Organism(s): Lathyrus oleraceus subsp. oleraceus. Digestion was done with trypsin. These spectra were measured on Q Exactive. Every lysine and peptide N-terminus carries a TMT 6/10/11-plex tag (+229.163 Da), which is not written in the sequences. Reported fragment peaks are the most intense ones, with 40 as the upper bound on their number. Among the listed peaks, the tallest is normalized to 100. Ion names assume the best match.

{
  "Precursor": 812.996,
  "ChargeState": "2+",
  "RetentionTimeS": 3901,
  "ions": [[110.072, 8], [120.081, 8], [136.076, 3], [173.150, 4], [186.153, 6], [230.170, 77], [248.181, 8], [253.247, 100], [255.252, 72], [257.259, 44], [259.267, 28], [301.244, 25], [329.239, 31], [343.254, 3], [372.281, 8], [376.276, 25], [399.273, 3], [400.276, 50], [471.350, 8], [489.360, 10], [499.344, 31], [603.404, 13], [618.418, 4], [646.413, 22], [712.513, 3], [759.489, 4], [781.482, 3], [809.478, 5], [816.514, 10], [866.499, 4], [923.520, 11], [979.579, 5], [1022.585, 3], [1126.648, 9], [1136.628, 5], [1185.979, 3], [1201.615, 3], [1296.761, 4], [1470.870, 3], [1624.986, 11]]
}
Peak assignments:
- y1, 376.276
- y2, 489.360
- y3, 603.404
- y5, 759.489
- y6, 816.514
- y7, 979.579
- y8, 1126.648
- y10, 1296.761
- b1, 329.239
- b2, 400.276
- b3, 499.344
- b4, 646.413
- b5, 809.478
- b6, 866.499
- b7, 923.520
- b8, 1022.585
- b9, 1136.628
- a1, 301.244
- a2, 372.281
- a3, 471.350
- a4, 618.418
- a5, 781.482
- p, 1624.986
- imm F, 120.081
- imm Y, 136.076
- whole tag, 230.170
Peptide matches: {"VAVFYGGVNIK": 0.99}
PTMs: only the fixed ones
Molecular formula: C72[13C]8H127N15[15N]2O18
Explained intensity: 57%
Backbone bonds with an ion: 10 of 10
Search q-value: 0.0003
Neutral mass: 1623.977 Da
Order not fixed by the main ion series: none